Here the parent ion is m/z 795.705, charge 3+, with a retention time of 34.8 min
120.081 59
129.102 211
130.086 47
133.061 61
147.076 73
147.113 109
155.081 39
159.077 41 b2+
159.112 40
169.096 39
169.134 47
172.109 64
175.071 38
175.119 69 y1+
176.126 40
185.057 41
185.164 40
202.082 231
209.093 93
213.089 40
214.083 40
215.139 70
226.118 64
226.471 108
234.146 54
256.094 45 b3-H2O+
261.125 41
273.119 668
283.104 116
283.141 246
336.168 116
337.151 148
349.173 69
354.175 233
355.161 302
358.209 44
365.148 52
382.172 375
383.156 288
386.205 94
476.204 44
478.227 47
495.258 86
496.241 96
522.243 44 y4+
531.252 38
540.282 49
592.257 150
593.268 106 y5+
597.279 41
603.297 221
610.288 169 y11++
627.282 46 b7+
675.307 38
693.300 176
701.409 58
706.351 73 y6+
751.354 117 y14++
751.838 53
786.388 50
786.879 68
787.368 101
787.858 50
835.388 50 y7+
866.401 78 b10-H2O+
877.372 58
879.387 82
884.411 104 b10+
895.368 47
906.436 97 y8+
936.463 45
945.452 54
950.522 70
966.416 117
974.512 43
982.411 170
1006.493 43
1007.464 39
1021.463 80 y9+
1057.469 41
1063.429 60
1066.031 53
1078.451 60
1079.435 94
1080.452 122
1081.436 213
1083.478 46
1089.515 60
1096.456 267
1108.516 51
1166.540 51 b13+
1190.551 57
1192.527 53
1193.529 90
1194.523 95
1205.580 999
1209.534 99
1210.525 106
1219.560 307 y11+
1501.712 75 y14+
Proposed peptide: GTDAPGQTGVPGQPTDAELAEMSR, probable, 90%
Mods: none
Chemical formula: C97H157N29O39S
Cleavages seen: 11 of 23
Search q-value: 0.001
Measured neutral mass: 2384.093 Da

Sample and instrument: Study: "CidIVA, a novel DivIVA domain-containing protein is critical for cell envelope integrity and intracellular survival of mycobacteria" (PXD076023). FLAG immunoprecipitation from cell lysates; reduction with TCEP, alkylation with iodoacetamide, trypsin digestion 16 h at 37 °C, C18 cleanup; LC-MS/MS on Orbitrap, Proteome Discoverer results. The sample: organism: Mycobacterium smegmatis; material: cell lysate immunoprecipitate; treatment: anti-FLAG pull-down; time: 12 h growth. The peptides come from proteins digested with trypsin. Note that the data were acquired on orbitrap with HCD fragmentation.